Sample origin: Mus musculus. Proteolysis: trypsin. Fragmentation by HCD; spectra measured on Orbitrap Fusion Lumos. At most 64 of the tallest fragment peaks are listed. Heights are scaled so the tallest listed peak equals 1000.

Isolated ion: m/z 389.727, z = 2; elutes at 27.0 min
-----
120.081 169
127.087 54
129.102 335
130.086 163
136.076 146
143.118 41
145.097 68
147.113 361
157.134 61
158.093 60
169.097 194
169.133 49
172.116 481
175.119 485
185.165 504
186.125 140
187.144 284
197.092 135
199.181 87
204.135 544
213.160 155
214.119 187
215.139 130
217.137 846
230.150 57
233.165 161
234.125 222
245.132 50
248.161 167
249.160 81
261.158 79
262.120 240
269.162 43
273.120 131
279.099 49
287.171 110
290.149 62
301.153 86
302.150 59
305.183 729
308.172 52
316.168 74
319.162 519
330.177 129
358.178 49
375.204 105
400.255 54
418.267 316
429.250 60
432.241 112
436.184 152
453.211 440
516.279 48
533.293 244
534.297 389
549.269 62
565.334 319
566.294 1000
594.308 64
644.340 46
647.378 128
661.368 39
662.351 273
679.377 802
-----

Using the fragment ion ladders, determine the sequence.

A neutral mass of 777.439 Da follows from the precursor at m/z 389.727 with charge 2+.

For the y series, read from the C-terminus and start from water plus a proton (19.018):
y1 147.113: +128.095 = K
y2 248.161: +101.048 = T
y3 305.183: +57.022 = G
y4 418.267: +113.084 = L/I
y5 565.334: +147.067 = F
y6 679.377: +114.043 = N
From the end of the y ladder to the whole peptide (MH+): 99.07 = V

Match: VNFIGTK, calculated mass 777.438 Da. These steps cannot tell L from I.

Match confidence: 0.99
Assigned peaks: 120.081: imm(F); 129.102: y1-H2O; 130.086: y1-NH3; 147.113: y1; 186.125: a2; 197.092: b2-NH3; 214.119: b2; 230.150: y2-H2O; 248.161: y2; 287.171: y3-H2O; 305.183: y3; 375.204: internal NFI; 400.255: y4-H2O; 418.267: y4; 565.334: y5; 661.368: y6-H2O; 662.351: y6-NH3; 679.377: y6